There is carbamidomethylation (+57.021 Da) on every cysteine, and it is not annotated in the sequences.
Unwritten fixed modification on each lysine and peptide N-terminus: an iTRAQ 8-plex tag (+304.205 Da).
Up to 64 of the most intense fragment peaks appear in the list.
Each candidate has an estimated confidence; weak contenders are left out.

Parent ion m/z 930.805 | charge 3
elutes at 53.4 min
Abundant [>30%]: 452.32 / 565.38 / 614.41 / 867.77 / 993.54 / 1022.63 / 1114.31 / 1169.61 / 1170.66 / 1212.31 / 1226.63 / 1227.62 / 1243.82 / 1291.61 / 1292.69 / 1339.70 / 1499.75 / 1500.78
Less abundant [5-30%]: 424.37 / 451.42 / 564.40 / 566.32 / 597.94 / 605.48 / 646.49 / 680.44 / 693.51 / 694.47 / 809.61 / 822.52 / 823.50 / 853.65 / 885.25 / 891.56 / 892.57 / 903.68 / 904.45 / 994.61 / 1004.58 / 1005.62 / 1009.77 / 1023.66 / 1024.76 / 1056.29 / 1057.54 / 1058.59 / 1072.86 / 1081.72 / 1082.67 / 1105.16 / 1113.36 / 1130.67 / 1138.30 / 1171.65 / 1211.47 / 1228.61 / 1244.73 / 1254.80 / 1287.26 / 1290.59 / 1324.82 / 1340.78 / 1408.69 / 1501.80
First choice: FIQESIFGLCPHM[Oxidation]TEDNK
Match probability: 99%
Runners-up: none found
Calculated mass: 2789.3978 Da | Matched intensity: 52% | Source protein: Protein disulfide-isomerase A3 (Pdia3, P11598) | Measured neutral mass: 2789.393 Da
Labelled peaks: y2 or b2 = 565.38, b1 = 452.32, b10 isotope = 1500.78, b10 = 1499.75, b7 = 1169.61, y8 = 1291.61, b9 = 1339.70, b6 = 1022.63, b8 = 1226.63, y8 isotope = 1292.69, b12^2 = 867.77, b6-18 = 1004.58, y6 = 1057.54, b3 = 693.51, b6 isotope = 1023.66, y8^2 = 646.49, b9 isotope = 1340.78, b4 = 822.52, b5-18 = 891.56, y3 = 680.44, y1 = 451.42, y7^2 = 597.94, y16^2 or b16^2 = 1113.36, b4 isotope = 823.50, b3 isotope = 694.47, b15^2 = 1056.29, y6 isotope = 1058.59, b5-18 isotope = 892.57, y12^2 = 885.25, a1 = 424.37

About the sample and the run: Species sampled: Rattus rattus. Conditions of this sample: material: INS-1E insulinoma cells; strain: INS-1E. The proteins had been digested by trypsin. MS/MS on LTQ Orbitrap Velos, fragmentation by CID. Fragment tolerance: 0.5 m/z.